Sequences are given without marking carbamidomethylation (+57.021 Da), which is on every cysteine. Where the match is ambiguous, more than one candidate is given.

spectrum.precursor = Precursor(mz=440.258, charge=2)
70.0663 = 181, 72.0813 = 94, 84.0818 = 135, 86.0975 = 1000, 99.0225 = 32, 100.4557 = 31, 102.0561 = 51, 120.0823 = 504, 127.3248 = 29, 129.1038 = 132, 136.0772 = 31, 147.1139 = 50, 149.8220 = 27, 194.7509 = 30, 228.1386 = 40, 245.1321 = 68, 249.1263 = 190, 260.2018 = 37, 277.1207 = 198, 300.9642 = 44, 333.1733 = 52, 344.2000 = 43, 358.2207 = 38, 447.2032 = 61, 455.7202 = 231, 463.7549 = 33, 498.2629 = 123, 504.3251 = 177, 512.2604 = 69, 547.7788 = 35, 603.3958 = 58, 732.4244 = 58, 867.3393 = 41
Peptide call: FEVPFLK (confidence 0.98)
Molecular formula: C45H66N8O10 | Matched intensity: 76% | Cleavages seen: 5 of 6 | Protein match: ADP-sugar pyrophosphatase (NUDT5, Q9UKK9) | Residues: 212-218 | Taxon: Homo sapiens | Neutral mass: 878.501 Da
Annotated peaks: y1 = 147.1139 | y2 = 260.2018 | y4 = 504.3251 | y5 = 603.3958 | y6 = 732.4244 | b2 = 277.1207 | y1-H2O = 129.1038 | a2 = 249.1263 | PF internal = 245.1321 | VPF internal = 344.2000 | imm P = 70.0663 | imm V = 72.0813 | imm K-NH3 = 84.0818 | imm L/I = 86.0975 | imm E = 102.0561 | imm F = 120.0823

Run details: The sample derives from Homo sapiens. Conditions of this sample: strain: HK-2; material: cells; treatment: sodium oxalate. Protease for the digest: trypsin. The peptide ions were fragmented by HCD; the mass spectrometer was Q Exactive.